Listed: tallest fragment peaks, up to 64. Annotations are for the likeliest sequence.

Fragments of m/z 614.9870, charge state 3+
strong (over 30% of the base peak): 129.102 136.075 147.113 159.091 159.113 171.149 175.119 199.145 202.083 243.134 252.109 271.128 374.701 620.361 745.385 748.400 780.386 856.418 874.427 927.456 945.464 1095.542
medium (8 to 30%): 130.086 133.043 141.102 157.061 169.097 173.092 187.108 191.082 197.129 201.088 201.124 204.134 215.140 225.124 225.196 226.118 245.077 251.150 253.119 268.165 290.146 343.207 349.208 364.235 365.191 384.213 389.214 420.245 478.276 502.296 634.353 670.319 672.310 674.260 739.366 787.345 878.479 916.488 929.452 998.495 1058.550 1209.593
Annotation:
147.11	y1+ +K
349.21	y3+ +TT
420.25	y4+ +A
620.36	y6+ +SL
780.39	y7+ +C[Carbamidomethyl]
927.46	y8+ +F
998.50	y9+ +A
1095.54	y10+ +P
1209.59	y11+ +N
271.13	b2+ +[Acetyl]-VE
384.21	b3+ +L
634.35	b5+ +LH
748.40	b6+ +N
374.70	b6++
916.49	b8+ +PA
129.10	y1-H2O+
130.09	y1-NH3+
253.12	b2-H2O+
739.37	b13-NH3++
243.13	a2+
364.24	int. LLH
365.19	int. LHN
478.28	int. LLHN
133.04	imm C(cam)
Putative peptide: [Acetyl]-VELLHNPAFC[Carbamidomethyl]SLATTK
P(correct): 80%
Competing matches: n/a
Precursor neutral mass: 1841.939 Da

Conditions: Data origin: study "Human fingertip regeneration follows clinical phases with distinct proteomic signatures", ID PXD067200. Species sampled: Homo sapiens. Sample details: material: wound fluid; clinical group: fingertip amputation wound; treatment: silicone finger cap. The peptides come from proteins digested with trypsin. Source instrument: Q Exactive HF.